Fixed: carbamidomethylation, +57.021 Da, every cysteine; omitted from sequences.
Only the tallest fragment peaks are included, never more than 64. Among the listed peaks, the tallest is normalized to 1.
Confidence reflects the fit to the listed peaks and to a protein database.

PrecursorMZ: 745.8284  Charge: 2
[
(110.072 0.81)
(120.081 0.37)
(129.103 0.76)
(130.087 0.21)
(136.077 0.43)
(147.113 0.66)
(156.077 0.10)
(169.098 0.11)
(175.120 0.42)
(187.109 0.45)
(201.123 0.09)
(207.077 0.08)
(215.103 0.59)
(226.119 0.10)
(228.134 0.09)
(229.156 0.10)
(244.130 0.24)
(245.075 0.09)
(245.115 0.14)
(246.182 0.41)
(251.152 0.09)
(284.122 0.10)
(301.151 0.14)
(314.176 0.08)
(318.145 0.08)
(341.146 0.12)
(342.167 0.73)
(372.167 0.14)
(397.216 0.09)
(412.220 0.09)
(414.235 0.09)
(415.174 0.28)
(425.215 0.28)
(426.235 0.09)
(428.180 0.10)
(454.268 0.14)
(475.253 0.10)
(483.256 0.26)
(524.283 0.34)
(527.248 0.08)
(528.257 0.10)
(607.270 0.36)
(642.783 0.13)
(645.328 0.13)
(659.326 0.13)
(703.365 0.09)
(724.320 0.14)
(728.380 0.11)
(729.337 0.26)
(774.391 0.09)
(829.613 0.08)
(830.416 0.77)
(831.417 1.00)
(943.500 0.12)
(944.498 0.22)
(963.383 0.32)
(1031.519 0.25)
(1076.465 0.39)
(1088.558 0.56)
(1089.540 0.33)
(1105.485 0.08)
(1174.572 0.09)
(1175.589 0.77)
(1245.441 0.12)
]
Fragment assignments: 110.072 immonium H | 129.103 y1-H2O | 130.087 y1-NH3 | 136.077 immonium Y | 147.113 y1 | 207.077 b1 | 229.156 y2-NH3 | 246.182 y2 | 415.174 b3 | 475.253 y4 | 528.257 b4 | 607.270 y10++ | 642.783 y11++ | 963.383 y8 | 1076.465 y9
Call: [Carbamyl]-YAHLDEEDNDVK
Confidence: 90%
Could also be: none
Modified residues: carbamylation on the N-terminus; Monoisotopic mass: 1489.6321 Da; Mass error: +6.8 ppm; Intensity explained: 32%; Bond coverage: 7 of 11; Source protein: Fascin (NEMVEDRAFT_v1g182068, A7RUD3); Protein positions: 141-152; Neutral mass: 1489.642 Da; Order taken from the database: D5-D8, N9-D10

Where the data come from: Organism: Nematostella vectensis. The study asks how abiotic stress affects venom (toxin) production in the sea anemone Nematostella vectensis from populations along a latitudinal cline. For proteomics, female polyps from a Massachusetts and a North Carolina population were exposed to a combined stress (heat, salinity, UV) or kept at control conditions, and their proteomes were compared by label-free quantification, with control and stress samples run in pairs and technical triplicates. Experimental condition: material: whole polyps (3 females pooled); strain: North Carolina population; treatment: control (20 °C, normal conditions). Enzyme: trypsin. Fragmentation was carried out by HCD, with Q Exactive as the instrument.